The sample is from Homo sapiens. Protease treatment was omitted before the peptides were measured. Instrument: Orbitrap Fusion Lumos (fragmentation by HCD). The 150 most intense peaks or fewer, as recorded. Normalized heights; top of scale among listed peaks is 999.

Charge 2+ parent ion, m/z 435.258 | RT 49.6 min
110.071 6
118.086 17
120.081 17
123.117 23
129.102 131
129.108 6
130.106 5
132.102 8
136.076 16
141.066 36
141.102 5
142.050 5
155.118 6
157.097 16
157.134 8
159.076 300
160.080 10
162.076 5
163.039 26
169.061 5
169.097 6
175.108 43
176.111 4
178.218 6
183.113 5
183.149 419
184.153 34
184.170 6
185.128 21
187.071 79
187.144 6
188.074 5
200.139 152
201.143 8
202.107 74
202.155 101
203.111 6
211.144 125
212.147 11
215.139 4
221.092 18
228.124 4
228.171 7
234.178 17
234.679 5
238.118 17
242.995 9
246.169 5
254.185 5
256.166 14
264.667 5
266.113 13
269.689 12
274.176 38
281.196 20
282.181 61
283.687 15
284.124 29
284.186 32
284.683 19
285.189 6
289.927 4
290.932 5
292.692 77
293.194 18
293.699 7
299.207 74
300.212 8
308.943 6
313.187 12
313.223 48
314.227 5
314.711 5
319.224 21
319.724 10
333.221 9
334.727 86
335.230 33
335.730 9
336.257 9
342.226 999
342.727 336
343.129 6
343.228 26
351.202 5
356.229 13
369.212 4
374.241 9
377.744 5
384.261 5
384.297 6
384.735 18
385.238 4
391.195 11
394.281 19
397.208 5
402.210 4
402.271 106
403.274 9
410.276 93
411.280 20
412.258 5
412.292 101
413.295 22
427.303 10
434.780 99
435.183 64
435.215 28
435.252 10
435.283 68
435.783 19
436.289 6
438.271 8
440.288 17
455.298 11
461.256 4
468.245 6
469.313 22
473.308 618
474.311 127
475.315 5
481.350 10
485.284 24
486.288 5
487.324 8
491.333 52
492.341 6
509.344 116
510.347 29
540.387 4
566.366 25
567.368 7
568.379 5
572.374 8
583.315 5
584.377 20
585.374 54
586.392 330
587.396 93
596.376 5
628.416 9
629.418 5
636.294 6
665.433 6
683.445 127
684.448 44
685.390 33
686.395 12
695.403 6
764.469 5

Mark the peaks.
118.086 is y1 +V, 175.108 is y2 +G, 274.176 is y3 +V, 402.271 is y4 +K, 473.308 is y5 +A, 586.392 is y6 +I, 293.699 is y6^2, 683.445 is y7 +P, 342.226 is y7^2, 377.744 is y8^2 +A, 187.071 is b2 +DA, 284.124 is b3 +P, 397.208 is b4 +I, 468.245 is b5 +A, 695.403 is b7 +KV, 157.097 is y2-H2O, 256.166 is y3-H2O, 384.261 is y4-H2O, 169.061 is b2-H2O, 266.113 is b3-H2O, 159.076 is a2, 369.212 is a4, 141.102 is internal-AP-CO, 157.134 is internal-IA-CO, 169.097 is internal-AP, 183.149 is internal-PI-CO, 185.128 is internal-IA, 200.139 is internal-AK, 211.144 is internal-PI, 228.171 is internal-KV, 282.181 is internal-API, 299.207 is internal-AKV, 313.223 is internal-IAK, 356.229 is internal-AKVG, 410.276 is internal-PIAK, 412.292 is internal-IAKV, 509.344 is internal-PIAKV, 566.366 is internal-PIAKVG, 160.080 is a2 isotope, 176.111 is y2 isotope, 184.153 is internal-PI-CO isotope, 188.074 is b2 isotope, 201.143 is internal-AK isotope, 212.147 is internal-PI isotope, 300.212 is internal-AKV isotope, 314.227 is internal-IAK isotope, 342.727 is y7^2 isotope, 343.228 is y7^2 2nd isotope, 403.274 is y4 isotope, 411.280 is internal-PIAK isotope, 413.295 is internal-IAKV isotope, 474.311 is y5 isotope, 475.315 is y5 2nd isotope, 510.347 is internal-PIAKV isotope, 567.368 is internal-PIAKVG isotope, 587.396 is y6 isotope, 684.448 is y7 isotope

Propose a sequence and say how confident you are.
DAPIAKVGV (99%)

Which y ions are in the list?
y1, y2, y3, y4, y5, y6, y7 and y8.

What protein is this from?
LIM domain and actin-binding protein 1 (LIMA1, Q9UHB6), residues 495 to 503.